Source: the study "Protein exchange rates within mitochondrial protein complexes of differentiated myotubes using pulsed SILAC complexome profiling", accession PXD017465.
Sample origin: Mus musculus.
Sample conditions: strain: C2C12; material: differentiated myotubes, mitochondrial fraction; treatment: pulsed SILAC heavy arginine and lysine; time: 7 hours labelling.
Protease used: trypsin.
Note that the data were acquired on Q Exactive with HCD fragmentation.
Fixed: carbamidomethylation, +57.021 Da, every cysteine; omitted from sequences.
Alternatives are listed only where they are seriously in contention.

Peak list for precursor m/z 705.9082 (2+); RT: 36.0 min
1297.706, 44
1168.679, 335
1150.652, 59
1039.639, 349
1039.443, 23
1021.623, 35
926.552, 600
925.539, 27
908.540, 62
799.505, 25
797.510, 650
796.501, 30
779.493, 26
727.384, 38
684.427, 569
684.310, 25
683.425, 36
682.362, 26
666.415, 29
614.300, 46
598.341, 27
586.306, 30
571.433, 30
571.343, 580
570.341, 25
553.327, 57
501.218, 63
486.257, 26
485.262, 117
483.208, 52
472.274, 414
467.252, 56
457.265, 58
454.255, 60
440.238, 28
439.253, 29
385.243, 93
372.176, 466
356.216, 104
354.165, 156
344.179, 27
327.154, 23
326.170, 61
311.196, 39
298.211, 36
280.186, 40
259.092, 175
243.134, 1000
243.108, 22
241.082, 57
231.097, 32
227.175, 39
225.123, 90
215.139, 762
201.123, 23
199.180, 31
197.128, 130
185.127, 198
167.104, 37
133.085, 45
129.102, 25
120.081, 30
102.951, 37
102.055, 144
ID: LEELELLVSSLR[Label:13C(6)15N(4)]
Conf.: 0.99
Formula: C56[13C]6H109N11[15N]4O21; Calculated mass: 1409.8005 Da; Matched intensity: 88%; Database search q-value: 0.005; Protein's organism: Mus musculus
Annotated peaks: 102.06 -> imm. E, 185.13 -> y1, 199.18 -> internal LL-28, 201.12 -> internal SL, 215.14 -> a2, 225.12 -> b2-18, 227.18 -> internal LL, 231.10 -> internal EE-28, 241.08 -> internal EE-18, 243.13 -> b2, 259.09 -> internal EE, 298.21 -> y2, 344.18 -> a3, 354.17 -> b3-18, 356.22 -> internal LEL, 372.18 -> b3, 385.24 -> y3, 457.27 -> a4, 467.25 -> b4-18, 472.27 -> y4, 485.26 -> b4, 501.22 -> internal EELE, 553.33 -> y5-18, 571.34 -> y5, 586.31 -> a5, 614.30 -> b5, 666.42 -> y6-18, 684.43 -> y6, 727.38 -> b6, 779.49 -> y7-18, 797.51 -> y7, 908.54 -> y8-18, 926.55 -> y8, 1021.62 -> y9-18, 1039.64 -> y9, 1168.68 -> y10